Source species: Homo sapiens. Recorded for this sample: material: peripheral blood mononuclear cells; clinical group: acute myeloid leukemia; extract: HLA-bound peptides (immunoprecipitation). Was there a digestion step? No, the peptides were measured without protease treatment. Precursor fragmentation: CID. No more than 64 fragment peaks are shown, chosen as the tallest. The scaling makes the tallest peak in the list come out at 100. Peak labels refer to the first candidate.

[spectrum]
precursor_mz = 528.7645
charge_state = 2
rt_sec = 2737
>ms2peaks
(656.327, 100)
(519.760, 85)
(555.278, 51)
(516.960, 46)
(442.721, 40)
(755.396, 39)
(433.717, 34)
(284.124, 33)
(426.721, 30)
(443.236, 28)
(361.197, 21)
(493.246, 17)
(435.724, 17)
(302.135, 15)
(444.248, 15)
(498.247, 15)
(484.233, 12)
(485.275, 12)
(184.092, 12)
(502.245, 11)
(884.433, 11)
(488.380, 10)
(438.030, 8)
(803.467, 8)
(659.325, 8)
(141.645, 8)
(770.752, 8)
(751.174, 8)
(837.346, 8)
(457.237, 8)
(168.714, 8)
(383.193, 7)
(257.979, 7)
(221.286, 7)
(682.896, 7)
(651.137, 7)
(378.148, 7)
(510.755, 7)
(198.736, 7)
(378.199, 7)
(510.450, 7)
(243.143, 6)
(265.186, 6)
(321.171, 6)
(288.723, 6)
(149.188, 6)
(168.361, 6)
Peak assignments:
361.20 → y2 +RW
498.25 → y3 +H
555.28 → y4 +G
656.33 → y5 +T
755.40 → y6 +V
378.20 → y6(2+)
884.43 → y7 +E
442.72 → y7(2+)
493.25 → y8(2+) +T
302.14 → b3 +ATE
502.25 → b5 +VT
426.72 → b8(2+) +GHR
433.72 → y7-H2O(2+)
284.12 → b3-H2O
383.19 → b4-H2O
484.23 → b5-H2O
519.76 → p-H2O(2+)
ID: ATEVTGHRW (confident, 99%)
Mods: none; Elemental formula: C46H69N15O14; Theoretical neutral mass: 1055.5148 Da; Bonds covered: 8 of 8; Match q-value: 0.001; Protein's organism: Homo sapiens; Neutral mass: 1055.514 Da; Residues the ladder does not order: none